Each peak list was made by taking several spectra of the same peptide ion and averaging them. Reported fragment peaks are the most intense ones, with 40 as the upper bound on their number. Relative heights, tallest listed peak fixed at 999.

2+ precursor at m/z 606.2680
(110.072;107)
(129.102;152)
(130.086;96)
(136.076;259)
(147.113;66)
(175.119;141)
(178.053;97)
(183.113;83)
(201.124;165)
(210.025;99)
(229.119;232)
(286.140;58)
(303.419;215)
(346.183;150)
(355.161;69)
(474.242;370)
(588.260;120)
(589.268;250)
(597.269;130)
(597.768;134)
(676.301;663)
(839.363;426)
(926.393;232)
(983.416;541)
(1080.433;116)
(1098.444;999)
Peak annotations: y1 +R (175.12), y3 +GN (346.18), y4 +Q (474.24), y5 +D (589.27), y6 +S (676.30), y7 +Y (839.36), y8 +S (926.39), y9 +G (983.42), y10 +N[Deamidated] (1098.44), b2 +IN[Deamidated] (229.12), b3 +G (286.14), y10-H2O (1080.43), b4-H2O (355.16), a2 (201.12), immonium Y (136.08)
Best hit: IN[Deamidated]GSYSDQGNR, 99%
PTMs: deamidation on N2
Elemental formula: C48H74N16O21
Calculated monoisotopic mass: 1210.5214 Da
Residues whose order the peaks leave open: G9-N10

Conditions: organism=Escherichia coli. Peptides were fragmented with HCD.